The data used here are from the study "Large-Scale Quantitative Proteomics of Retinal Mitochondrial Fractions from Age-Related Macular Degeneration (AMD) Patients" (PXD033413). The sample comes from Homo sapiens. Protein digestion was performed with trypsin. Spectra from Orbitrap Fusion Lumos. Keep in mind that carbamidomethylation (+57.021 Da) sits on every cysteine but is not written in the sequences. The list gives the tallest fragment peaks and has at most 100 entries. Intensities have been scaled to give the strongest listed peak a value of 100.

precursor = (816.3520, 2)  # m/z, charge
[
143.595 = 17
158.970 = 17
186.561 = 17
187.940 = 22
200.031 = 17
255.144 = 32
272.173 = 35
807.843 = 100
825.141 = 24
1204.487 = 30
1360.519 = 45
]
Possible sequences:
  RAEAPQGCSCENPR - 60%
  something unlisted - 40%
Precursor neutral mass: 1630.689 Da
Ions assigned:
255.144 → y2-NH3+
272.173 → y2+
807.843 → precursor-NH3++
1204.487 → y10+
1360.519 → b12+